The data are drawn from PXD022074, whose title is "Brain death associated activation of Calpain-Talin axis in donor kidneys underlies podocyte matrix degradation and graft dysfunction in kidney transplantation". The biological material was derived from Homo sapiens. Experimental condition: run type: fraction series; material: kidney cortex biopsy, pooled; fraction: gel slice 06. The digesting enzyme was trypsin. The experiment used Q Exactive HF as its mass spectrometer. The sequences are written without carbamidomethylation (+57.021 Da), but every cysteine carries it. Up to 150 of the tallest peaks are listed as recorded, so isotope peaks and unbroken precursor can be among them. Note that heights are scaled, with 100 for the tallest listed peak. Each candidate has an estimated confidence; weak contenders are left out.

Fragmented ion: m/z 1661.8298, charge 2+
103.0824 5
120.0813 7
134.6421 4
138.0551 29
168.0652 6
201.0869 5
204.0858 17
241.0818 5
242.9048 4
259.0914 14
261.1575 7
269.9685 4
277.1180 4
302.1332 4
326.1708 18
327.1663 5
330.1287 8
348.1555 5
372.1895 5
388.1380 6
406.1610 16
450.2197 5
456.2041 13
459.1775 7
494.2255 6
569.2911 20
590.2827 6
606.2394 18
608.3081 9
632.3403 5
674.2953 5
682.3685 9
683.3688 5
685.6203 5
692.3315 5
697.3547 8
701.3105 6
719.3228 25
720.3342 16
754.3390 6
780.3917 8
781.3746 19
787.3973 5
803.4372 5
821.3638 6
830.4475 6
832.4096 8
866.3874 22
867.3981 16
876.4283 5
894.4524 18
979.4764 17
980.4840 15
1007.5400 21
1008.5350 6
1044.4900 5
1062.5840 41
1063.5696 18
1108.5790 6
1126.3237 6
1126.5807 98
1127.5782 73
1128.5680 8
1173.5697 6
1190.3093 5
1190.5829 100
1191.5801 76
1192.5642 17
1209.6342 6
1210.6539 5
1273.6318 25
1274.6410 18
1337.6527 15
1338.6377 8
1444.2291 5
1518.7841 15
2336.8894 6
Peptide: LFAEEEFLPLDPTQELIFPPELM[Oxidation]IM[Oxidation]AEK
Match probability: 0.90
Modified residues: oxidation on M23 and oxidation on M25
Chemical formula: C154H236N30O47S2
Calculated monoisotopic mass: 3321.6441 Da
Source protein: Aldehyde oxidase (AOX1, Q06278)
Location: 201-228
Protein's organism: Homo sapiens
Measured neutral mass: 3321.645 Da
Peak assignments: imm(F) (120.0813); b2 (261.1575); int. PLD (326.1708); int. PTQ (327.1663); int. AEE (330.1287); int. FAE (348.1555); int. EEF (406.1610); int. PTQE (456.2041); y4 (494.2255); int. PTQEL (569.2911); b5 (590.2827); int. PPELM[Oxidation]I (697.3547); b6-H2O (701.3105); b6 (719.3228); y6 (754.3390); b7 (866.3874); b7 M+1 (867.3981); b8 (979.4764); b8 M+1 (980.4840); y10-CH4SO (1126.5807); y10-CH4SO M+1 (1127.5782); y10-NH3 (1173.5697); y10 (1190.5829); y10 M+1 (1191.5801); y11 (1337.6527)